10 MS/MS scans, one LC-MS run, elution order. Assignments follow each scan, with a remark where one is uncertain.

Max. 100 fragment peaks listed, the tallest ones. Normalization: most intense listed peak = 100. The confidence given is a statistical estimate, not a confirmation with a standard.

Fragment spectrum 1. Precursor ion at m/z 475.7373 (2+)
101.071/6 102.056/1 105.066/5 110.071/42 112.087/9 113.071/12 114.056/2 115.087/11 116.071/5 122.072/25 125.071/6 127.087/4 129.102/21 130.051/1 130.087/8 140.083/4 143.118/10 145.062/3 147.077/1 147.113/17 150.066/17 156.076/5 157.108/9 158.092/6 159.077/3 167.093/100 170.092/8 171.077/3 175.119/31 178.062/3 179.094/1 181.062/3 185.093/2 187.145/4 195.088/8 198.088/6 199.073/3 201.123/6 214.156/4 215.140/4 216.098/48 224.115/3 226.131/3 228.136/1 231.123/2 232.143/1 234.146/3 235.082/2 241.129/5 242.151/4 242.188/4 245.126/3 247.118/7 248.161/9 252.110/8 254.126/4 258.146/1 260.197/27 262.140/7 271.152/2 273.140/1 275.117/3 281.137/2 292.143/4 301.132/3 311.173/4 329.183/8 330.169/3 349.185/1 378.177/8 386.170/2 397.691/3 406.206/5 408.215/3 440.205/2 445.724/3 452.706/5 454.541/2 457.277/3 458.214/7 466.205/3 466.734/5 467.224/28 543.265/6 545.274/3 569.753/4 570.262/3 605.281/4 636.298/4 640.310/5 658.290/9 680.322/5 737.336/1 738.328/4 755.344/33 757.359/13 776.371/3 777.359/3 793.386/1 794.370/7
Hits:
1. RNHHGSSR	85%
Precursor error: +1.0 ppm
Matched intensity: 22%
Species: Homo sapiens
Measured neutral mass: 949.460 Da
Order not fixed by the main ion series: none
Peaks accounted for: 175.119 (y1), 349.185 (y3), 406.206 (y4), 543.265 (y5), 680.322 (y6), 794.370 (y7), 397.691 (y7(2+)), 271.152 (b2), 408.215 (b3), 545.274 (b4), 273.140 (b4(2+)), 157.108 (y1-H2O), 158.092 (y1-NH3), 245.126 (y2-NH3), 254.126 (b2-NH3), 466.734 (precursor-H2O(2+)), 467.224 (precursor-NH3(2+)), 110.071 (imm H), 112.087 (imm R-NH3)

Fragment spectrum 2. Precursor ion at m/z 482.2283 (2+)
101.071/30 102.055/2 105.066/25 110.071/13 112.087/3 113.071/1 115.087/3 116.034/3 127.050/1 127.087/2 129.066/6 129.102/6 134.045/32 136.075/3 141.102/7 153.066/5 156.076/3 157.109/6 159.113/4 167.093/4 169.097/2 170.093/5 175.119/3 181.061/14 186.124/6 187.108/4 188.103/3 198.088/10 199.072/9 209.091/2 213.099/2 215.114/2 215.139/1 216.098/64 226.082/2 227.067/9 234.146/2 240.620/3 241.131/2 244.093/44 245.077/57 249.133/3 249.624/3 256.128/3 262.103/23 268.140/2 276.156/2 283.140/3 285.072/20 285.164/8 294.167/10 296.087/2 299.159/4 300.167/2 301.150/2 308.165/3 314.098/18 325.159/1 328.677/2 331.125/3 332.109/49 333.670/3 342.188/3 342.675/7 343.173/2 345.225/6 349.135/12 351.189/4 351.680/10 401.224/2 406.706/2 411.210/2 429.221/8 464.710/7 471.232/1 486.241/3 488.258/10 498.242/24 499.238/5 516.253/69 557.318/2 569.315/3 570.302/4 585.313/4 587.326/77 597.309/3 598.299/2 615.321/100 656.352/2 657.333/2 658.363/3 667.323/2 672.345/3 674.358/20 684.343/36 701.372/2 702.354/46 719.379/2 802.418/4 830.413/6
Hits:
1. RQGSSVSQD	99%
Precursor error: +0.3 ppm
Matched intensity: 74%
Species: Homo sapiens
Measured neutral mass: 962.442 Da
Order not fixed by the main ion series: R1-Q2
Peaks accounted for: 134.045 (y1), 262.103 (y2), 349.135 (y3), 285.164 (b2), 342.188 (b3), 429.221 (b4), 215.114 (b4(2+)), 516.253 (b5), 615.321 (b6), 308.165 (b6(2+)), 702.354 (b7), 351.680 (b7(2+)), 830.413 (b8), 116.034 (y1-H2O), 244.093 (y2-H2O), 245.077 (y2-NH3), 331.125 (y3-H2O), 332.109 (y3-NH3), 268.140 (b2-NH3), 325.159 (b3-NH3), 411.210 (b4-H2O), 498.242 (b5-H2O), 249.624 (b5-H2O(2+)), 597.309 (b6-H2O), 598.299 (b6-NH3), 299.159 (b6-H2O(2+)), 684.343 (b7-H2O), 342.675 (b7-H2O(2+)), 406.706 (b8-H2O(2+)), 401.224 (a4), 488.258 (a5), 587.326 (a6), 674.358 (a7), 802.418 (a8), 159.113 (internal SV-CO), 169.097 (internal SV-H2O), 187.108 (internal SV), 188.103 (internal SQ-CO), 198.088 (internal SQ-H2O), 216.098 (internal SQ), 101.071 (imm Q), 112.087 (imm R-NH3)

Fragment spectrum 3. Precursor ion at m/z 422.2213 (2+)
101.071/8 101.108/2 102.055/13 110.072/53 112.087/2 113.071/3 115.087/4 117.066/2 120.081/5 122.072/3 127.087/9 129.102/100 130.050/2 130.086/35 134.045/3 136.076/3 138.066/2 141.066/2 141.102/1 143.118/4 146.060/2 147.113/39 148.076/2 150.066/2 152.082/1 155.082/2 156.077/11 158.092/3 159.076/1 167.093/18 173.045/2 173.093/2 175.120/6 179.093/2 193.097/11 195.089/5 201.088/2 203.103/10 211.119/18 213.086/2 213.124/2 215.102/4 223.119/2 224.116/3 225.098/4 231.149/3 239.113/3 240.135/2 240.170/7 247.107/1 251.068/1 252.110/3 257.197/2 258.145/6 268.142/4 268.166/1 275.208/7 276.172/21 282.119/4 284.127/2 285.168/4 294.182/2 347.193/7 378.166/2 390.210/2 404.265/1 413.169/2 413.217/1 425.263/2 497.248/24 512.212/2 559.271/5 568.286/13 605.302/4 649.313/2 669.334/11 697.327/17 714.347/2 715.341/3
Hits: unidentified
Measured neutral mass: 842.428 Da

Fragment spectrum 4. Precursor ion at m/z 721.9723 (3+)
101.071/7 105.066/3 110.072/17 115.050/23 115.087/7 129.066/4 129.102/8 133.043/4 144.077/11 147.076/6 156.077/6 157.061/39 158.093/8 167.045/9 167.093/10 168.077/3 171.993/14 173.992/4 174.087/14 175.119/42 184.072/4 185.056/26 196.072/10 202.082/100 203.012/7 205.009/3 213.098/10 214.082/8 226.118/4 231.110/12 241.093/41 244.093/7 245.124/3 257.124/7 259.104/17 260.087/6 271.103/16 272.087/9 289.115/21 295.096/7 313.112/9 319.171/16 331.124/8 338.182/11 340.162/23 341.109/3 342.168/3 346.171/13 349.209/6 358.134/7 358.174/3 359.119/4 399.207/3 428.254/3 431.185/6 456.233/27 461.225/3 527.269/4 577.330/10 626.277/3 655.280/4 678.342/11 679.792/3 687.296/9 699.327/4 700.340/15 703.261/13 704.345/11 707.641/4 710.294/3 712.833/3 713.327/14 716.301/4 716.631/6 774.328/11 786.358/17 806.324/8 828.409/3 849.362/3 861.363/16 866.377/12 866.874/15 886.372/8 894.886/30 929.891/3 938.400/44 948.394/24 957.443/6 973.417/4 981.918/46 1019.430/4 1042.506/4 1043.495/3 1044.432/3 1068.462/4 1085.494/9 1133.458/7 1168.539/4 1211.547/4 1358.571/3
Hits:
1. SNSSGC[Carbamidomethyl]GRPQNASSSC[Carbamidomethyl]QSHR	99%
Precursor error: +1.0 ppm
Matched intensity: 52%
Species: Homo sapiens
Measured neutral mass: 2162.895 Da
Order not fixed by the main ion series: S1-N2, G7-R8, P9-N11, S18-H19
Peaks accounted for: 175.119 (y1), 399.207 (y3), 527.269 (y4), 687.296 (y5), 774.328 (y6), 861.363 (y7), 431.185 (y7(2+)), 948.394 (y8), 1019.430 (y9), 1358.571 (y12), 679.792 (y12(2+)), 786.358 (y14(2+)), 866.377 (y15(2+)), 894.886 (y16(2+)), 938.400 (y17(2+)), 981.918 (y18(2+)), 202.082 (b2), 289.115 (b3), 806.324 (b8), 158.093 (y1-NH3), 886.372 (y16-NH3(2+)), 929.891 (y17-NH3(2+)), 184.072 (b2-H2O), 185.056 (b2-NH3), 271.103 (b3-H2O), 272.087 (b3-NH3), 358.134 (b4-H2O), 359.119 (b4-NH3), 174.087 (a2), 716.301 (precursor-NH3(3+)), 226.118 (internal PQ), 340.162 (internal PQN), 101.071 (imm Q), 110.072 (imm H), 133.043 (imm C(cam)), 716.631 (precursor-NH3(3+) 13C), 866.874 (y15(2+) 13C)

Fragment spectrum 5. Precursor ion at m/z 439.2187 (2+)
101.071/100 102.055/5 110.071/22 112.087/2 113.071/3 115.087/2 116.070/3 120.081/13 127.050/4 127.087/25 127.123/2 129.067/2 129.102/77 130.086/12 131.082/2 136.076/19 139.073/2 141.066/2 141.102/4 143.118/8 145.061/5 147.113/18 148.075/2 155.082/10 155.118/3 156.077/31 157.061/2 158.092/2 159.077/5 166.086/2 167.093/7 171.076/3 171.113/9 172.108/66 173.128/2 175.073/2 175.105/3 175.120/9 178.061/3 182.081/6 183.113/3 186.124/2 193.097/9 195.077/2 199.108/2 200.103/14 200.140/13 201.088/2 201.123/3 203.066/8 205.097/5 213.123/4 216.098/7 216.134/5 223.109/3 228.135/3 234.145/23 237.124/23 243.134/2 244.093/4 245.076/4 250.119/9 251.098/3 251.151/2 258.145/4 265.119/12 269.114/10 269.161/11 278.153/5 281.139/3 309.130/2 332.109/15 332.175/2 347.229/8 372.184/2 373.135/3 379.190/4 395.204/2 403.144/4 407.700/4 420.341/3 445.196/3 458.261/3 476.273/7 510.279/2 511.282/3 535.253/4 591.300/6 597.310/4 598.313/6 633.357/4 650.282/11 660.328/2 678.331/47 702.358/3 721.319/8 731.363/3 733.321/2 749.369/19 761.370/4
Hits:
1. [Carbamidomethyl]-AASDELSK	85%
Precursor error: +4.5 ppm
Matched intensity: 49%
Species: Homo sapiens
Measured neutral mass: 876.423 Da
Order not fixed by the main ion series: none
Peaks accounted for: 147.113 (y1), 234.145 (y2), 347.229 (y3), 476.273 (y4), 591.300 (y5), 678.331 (y6), 749.369 (y7), 129.067 (b1), 200.103 (b2), 129.102 (y1-H2O), 130.086 (y1-NH3), 216.134 (y2-H2O), 458.261 (y4-H2O), 731.363 (y7-H2O), 101.071 (a1), 172.108 (a2), 332.109 (internal SDE), 403.144 (internal ASDE), 445.196 (internal SDEL), 102.055 (imm E)

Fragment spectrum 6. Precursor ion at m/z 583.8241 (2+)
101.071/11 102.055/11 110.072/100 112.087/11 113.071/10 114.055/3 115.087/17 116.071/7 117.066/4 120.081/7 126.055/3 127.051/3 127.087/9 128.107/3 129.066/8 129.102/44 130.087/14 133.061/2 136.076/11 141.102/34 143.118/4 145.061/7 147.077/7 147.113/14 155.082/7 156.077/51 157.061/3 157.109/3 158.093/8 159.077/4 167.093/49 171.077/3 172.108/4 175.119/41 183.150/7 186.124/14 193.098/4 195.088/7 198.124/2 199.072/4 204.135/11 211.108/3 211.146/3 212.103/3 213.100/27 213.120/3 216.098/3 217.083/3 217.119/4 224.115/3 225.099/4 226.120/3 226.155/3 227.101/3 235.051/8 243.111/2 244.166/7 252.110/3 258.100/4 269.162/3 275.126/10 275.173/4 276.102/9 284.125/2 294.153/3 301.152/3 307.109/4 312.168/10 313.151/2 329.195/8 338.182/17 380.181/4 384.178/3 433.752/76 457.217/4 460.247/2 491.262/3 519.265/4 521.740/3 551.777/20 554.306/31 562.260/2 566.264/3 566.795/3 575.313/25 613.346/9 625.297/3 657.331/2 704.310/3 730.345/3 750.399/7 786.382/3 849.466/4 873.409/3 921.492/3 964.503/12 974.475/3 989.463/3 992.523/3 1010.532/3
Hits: unassigned
Measured neutral mass: 1165.634 Da

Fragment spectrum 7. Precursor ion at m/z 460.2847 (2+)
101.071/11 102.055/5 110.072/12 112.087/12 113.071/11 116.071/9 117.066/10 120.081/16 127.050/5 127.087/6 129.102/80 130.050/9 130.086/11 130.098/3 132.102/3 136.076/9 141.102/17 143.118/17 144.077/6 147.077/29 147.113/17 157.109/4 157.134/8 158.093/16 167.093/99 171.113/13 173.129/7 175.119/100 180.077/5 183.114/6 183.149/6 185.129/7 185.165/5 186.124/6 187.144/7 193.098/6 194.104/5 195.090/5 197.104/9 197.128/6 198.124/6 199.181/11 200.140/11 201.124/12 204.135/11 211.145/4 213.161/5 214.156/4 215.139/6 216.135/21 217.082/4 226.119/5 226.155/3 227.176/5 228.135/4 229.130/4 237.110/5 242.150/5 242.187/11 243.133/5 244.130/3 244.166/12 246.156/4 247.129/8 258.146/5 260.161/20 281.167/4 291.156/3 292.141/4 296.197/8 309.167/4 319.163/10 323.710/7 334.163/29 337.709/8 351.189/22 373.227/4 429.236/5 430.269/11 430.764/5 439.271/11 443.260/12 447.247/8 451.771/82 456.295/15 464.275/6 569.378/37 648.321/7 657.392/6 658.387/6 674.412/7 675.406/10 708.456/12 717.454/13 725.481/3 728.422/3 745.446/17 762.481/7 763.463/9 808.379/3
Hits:
1. [Carbamidomethyl]-HRLPLAR	65%
2. H[Carbamidomethyl]RLPLAR	25%
Positional isomers that this scan does not fully resolve.
Species: Homo sapiens
Measured neutral mass: 918.555 Da
Peaks accounted for, assuming the first: 175.119 (y1), 246.156 (y2), 456.295 (y4), 569.378 (y5), 725.481 (y6), 195.090 (b1), 351.189 (b2), 464.275 (b3), 281.167 (b4(2+)), 674.412 (b5), 337.709 (b5(2+)), 745.446 (b6), 373.227 (b6(2+)), 157.109 (y1-H2O), 158.093 (y1-NH3), 229.130 (y2-NH3), 439.271 (y4-NH3), 708.456 (y6-NH3), 334.163 (b2-NH3), 447.247 (b3-NH3), 657.392 (b5-NH3), 728.422 (b6-NH3), 167.093 (a1), 717.454 (a6), 451.771 (precursor-NH3(2+)), 157.134 (internal LA-CO), 183.149 (internal LP-CO), 185.129 (internal LA), 211.145 (internal LP), 110.072 (imm H), 112.087 (imm R-NH3)

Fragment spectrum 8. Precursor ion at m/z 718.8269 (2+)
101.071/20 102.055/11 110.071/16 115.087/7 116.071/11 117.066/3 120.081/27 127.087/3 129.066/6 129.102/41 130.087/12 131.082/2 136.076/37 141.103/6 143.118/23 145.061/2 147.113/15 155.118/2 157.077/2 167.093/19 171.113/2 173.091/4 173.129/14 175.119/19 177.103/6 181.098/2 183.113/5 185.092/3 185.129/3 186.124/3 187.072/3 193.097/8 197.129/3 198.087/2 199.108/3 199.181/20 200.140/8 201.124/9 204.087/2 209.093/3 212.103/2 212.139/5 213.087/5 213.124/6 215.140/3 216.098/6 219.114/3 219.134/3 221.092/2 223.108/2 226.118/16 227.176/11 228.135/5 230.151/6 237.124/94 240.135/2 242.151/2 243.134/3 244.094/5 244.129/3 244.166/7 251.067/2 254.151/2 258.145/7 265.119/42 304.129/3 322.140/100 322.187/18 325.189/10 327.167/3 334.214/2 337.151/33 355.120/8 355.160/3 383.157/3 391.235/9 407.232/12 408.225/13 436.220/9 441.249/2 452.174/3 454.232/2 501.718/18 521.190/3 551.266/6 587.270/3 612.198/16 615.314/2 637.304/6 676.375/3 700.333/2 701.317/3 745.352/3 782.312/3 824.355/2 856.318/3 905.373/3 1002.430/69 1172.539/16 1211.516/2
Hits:
1. TYGLPC[Carbamidomethyl]H[Carbamidomethyl]C[Carbamidomethyl]PFK	90%
Precursor error: +1.1 ppm
Matched intensity: 54%
Species: Homo sapiens
Measured neutral mass: 1435.639 Da
Order not fixed by the main ion series: T1-Y2, P9-F10
Peaks accounted for: 147.113 (y1), 391.235 (y3), 551.266 (y4), 745.352 (y5), 905.373 (y6), 1002.430 (y7), 501.718 (y7(2+)), 1172.539 (y9), 265.119 (b2), 322.140 (b3), 129.102 (y1-H2O), 130.087 (y1-NH3), 304.129 (b3-H2O), 237.124 (a2), 143.118 (internal GL-CO), 171.113 (internal GL), 193.097 (internal YG-CO), 221.092 (internal YG), 355.120 (internal C[Carbamidomethyl]H[Carbamidomethyl]), 452.174 (internal PC[Carbamidomethyl]H[Carbamidomethyl]), 110.071 (imm H), 120.081 (imm F), 136.076 (imm Y)

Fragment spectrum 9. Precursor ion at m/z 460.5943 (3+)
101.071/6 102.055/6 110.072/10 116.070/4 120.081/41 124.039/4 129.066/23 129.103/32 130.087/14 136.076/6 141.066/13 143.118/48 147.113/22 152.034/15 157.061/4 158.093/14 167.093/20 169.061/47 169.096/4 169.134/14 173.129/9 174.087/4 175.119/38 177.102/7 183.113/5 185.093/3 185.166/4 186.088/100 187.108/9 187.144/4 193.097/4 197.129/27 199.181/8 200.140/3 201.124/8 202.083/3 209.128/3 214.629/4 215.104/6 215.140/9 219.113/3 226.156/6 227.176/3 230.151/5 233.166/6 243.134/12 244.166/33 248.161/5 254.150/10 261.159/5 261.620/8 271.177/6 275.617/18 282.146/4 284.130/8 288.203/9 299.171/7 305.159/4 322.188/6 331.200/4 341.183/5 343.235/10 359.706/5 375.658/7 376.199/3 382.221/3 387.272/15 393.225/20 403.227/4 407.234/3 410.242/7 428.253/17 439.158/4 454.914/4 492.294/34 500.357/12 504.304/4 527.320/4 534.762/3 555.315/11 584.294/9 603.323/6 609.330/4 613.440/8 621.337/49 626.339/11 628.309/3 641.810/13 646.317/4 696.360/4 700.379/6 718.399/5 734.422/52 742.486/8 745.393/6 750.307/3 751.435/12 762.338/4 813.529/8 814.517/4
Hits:
1. KDEH[Carbamidomethyl]AELIVLR	75%
Measured neutral mass: 1378.761 Da
Peaks accounted for: 175.119 (y1), 288.203 (y2), 387.272 (y3), 500.357 (y4), 613.440 (y5), 742.486 (y6), 504.304 (y8(2+)), 626.339 (y10(2+)), 284.130 (b4(2+)), 158.093 (y1-NH3), 271.177 (y2-NH3), 275.617 (b4-NH3(2+)), 750.307 (b6-NH3), 375.658 (b6-NH3(2+)), 454.914 (precursor-NH3(3+)), 102.055 (imm E), 110.072 (imm H)

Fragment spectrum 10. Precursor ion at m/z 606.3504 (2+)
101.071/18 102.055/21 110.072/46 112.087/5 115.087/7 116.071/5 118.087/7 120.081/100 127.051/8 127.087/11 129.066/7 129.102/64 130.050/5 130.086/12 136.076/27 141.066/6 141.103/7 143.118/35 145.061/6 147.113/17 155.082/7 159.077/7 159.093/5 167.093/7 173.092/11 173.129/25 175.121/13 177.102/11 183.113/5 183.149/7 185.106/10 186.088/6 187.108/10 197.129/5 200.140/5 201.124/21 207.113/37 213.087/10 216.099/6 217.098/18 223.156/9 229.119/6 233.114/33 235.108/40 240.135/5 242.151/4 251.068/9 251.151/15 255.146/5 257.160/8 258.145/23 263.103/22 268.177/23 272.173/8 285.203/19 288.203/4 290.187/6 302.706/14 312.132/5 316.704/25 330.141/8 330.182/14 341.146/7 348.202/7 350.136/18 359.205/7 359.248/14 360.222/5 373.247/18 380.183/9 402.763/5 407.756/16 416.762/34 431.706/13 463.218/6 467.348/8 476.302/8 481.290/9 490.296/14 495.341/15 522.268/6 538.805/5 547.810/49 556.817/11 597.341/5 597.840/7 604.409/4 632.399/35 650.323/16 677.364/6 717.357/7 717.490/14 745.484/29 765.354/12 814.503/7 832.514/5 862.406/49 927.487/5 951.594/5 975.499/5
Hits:
1. KRPIHLSFDV	99%
Precursor error: +3.3 ppm
Matched intensity: 40%
Species: Homo sapiens
Measured neutral mass: 1210.686 Da
Order not fixed by the main ion series: K1-R2, P3-I4
Peaks accounted for: 118.087 (y1), 233.114 (y2), 380.183 (y3), 717.357 (y6), 927.487 (y8), 285.203 (b2), 495.341 (b4), 632.399 (b5), 316.704 (b5(2+)), 745.484 (b6), 373.247 (b6(2+)), 832.514 (b7), 416.762 (b7(2+)), 490.296 (b8(2+)), 547.810 (b9(2+)), 268.177 (b2-NH3), 814.503 (b7-H2O), 407.756 (b7-H2O(2+)), 481.290 (b8-H2O(2+)), 538.805 (b9-H2O(2+)), 467.348 (a4), 604.409 (a5), 717.490 (a6), 597.341 (precursor-H2O(2+)), 597.840 (precursor-NH3(2+)), 348.202 (internal PIH), 350.136 (internal SFD), 463.218 (internal LSFD), 110.072 (imm H), 112.087 (imm R-NH3), 120.081 (imm F)

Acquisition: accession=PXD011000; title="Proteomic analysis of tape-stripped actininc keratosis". Organism(s): Homo sapiens. The sample: material: skin stratum corneum (tape strip); clinical group: actinic keratosis lesion. Digestion enzyme: trypsin. The fragmentation method was HCD, and the measurements were made on Q Exactive.